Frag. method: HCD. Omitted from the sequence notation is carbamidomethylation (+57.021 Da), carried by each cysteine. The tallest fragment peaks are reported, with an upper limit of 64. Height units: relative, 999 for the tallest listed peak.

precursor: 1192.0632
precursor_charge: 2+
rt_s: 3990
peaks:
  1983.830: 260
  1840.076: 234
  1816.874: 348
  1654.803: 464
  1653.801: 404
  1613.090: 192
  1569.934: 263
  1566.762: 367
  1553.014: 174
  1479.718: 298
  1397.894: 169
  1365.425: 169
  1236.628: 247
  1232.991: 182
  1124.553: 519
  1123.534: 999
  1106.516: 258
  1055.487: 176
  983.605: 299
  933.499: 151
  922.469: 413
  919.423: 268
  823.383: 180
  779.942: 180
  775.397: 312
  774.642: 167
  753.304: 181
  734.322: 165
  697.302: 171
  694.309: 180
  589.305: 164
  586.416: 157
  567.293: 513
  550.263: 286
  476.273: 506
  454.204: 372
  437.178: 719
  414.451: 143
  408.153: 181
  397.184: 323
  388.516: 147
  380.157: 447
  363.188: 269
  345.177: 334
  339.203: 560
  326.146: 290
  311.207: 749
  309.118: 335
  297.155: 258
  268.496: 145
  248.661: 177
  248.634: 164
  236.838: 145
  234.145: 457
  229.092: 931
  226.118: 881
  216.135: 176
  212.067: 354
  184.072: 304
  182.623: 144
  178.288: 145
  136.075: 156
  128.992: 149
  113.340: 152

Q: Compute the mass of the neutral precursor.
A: 2382.112 Da, calculated as (m/z − 1.00728) × 2.

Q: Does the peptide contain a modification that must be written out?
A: No reportable modification.

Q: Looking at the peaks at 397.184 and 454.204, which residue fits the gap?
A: Gap 57.020: glycine (G), residue mass 57.021.

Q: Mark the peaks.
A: 234.145 y2+ +SK, 363.188 y3+ +E, 476.273 y4+ +L, 775.397 y7+ +NNA, 922.469 y8+ +F, 1123.534 y10+ +SN, 1236.628 y11+ +I, 1479.718 y13+ +EN, 1566.762 y14+ +S, 1653.801 y15+ +S, 229.092 b2+ +NN, 326.146 b3+ +P, 397.184 b4+ +A, 454.204 b5+ +G, 567.293 b6+ +L, 216.135 y2-H2O+, 345.177 y3-H2O+, 1106.516 y10-NH3+, 212.067 b2-NH3+, 309.118 b3-NH3+, 380.157 b4-NH3+, 437.178 b5-NH3+, 550.263 b6-NH3+, 226.118 int PAG, 339.203 int PAGL, 136.075 Y immonium, 1654.803 y15+ M+1

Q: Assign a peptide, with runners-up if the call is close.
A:
#1 NNPAGLYSSENISNFNNALESK	near certain, 99%

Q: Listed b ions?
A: b2, b3, b4, b5 and b6.